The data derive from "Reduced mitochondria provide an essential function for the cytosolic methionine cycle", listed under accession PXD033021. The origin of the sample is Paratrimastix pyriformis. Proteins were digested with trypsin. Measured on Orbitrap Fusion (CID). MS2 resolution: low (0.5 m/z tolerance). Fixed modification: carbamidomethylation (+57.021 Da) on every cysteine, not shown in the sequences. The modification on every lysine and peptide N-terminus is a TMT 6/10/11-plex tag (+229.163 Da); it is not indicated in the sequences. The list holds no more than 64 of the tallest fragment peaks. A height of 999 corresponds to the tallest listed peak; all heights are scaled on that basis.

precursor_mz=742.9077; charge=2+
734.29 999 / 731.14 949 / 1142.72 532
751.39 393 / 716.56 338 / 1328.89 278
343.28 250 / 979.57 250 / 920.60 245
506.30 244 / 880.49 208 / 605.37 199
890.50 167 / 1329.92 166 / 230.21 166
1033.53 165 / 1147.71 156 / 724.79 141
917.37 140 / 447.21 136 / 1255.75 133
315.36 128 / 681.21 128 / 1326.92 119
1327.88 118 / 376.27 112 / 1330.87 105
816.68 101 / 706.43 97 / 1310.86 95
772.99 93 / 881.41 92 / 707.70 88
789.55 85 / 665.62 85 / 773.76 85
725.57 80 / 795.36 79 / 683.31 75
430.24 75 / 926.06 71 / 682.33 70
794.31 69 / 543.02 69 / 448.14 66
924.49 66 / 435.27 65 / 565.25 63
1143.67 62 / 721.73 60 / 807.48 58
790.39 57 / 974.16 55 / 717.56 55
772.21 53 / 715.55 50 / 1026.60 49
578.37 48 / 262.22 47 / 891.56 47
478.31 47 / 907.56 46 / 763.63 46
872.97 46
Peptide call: LYVEWLNYR
Posterior probability: 99%
Runners-up: none found
Elemental formula: C69[13C]4H106N15[15N]O17
Theoretical neutral mass: 1483.8026 Da
Mass error: -1.2 ppm
Intensity explained: 51%
Protein match: Nucleoside hydrolase (PAPYR_8496, A0ABQ8UEM3)
Taxon: Paratrimastix pyriformis
Precursor neutral mass: 1483.801 Da
Residues the ladder does not order: none
Peak annotations: 734.29 is precursor-H2O^2+ | 1142.72 is y8 | 751.39 is y5 | 716.56 is b4-H2O | 343.28 is b1 | 979.57 is y7 | 920.60 is b5 | 506.30 is b2 | 880.49 is y6 | 605.37 is b3 | 1033.53 is b6 | 1147.71 is b7 | 315.36 is a1 | 376.27 is y5^2+ | 706.43 is a4 | 1310.86 is b8 | 881.41 is y6 13C | 435.27 is y3-NH3 | 565.25 is y4 | 1143.67 is y8 13C | 717.56 is b4-H2O 13C | 478.31 is a2